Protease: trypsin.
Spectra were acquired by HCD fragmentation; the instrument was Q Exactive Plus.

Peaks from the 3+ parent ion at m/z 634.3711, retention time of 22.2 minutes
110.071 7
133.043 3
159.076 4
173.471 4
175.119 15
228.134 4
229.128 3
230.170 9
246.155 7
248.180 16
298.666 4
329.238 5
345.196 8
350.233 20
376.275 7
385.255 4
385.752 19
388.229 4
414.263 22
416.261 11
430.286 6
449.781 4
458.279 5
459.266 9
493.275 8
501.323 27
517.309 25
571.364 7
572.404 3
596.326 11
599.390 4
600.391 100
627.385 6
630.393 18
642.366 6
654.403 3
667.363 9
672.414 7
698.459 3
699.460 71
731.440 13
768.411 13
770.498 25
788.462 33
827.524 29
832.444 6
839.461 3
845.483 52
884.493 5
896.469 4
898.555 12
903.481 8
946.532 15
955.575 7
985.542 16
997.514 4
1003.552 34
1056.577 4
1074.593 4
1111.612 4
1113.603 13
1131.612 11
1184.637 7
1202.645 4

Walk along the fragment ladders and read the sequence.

In neutral form, the 3+ precursor at m/z 634.3711 has a mass of 1900.091 Da.

From the C-terminus, the y series, with water plus one proton (19.018) as its origin:
y1 175.119: +156.101 = R
y2 246.155: +71.036 = A
y4 416.261: +170.106 = possibly A + V, or G + L/I
y5 517.309: +101.048 = T
y6 630.393: +113.084 = L/I
y7 731.440: +101.047 = T
y8 788.462: +57.022 = G
y9 845.483: +57.021 = G
y10 946.532: +101.049 = T
y11 1003.552: +57.020 = G
y12 1074.593: +71.041 = A
y13 1131.612: +57.019 = G
y14 1202.645: +71.033 = A
Step from the final y ion to the whole peptide (MH+): 698.45 = a gap of unknown composition

We read the b series from the N-terminus, starting from a proton (1.007):
b1 329.238: +328.231 = V with the terminal +229.16
b2 430.286: +101.048 = T
b3 501.323: +71.037 = A
b4 600.391: +99.068 = V
b5 699.460: +99.069 = V
b6 770.498: +71.038 = A
b7 827.524: +57.026 = G
b8 898.555: +71.031 = A
b9 955.575: +57.020 = G

These singly charged ions give only part of the sequence: (tmt)-VTAVVAGAGTGGTLT[170.106]AR. I and L are not distinguished.

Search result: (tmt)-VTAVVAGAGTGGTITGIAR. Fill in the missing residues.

The gap of 170.106 is GI, calculated 170.106.
Total: 1900.094 Da calculated, 1900.091 Da from the precursor.

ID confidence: 0.99
Annotated peaks:
internal GT	159.076
y1	175.119
internal VAG	228.134
y2-17	229.128
whole tag	230.170
y2	246.155
b1	329.238
y4	416.261
b2	430.286
y11-18^2+	493.275
b3	501.323
y5	517.309
b4	600.391
y6	630.393
b5	699.460
y7	731.440
b6	770.498
y8	788.462
b7	827.524
y9	845.483
b8	898.555
y10	946.532
b9	955.575
y11-18	985.542
y11	1003.552
y12-18	1056.577
y12	1074.593
y13-18	1113.603
y13	1131.612
y14-18	1184.637
y14	1202.645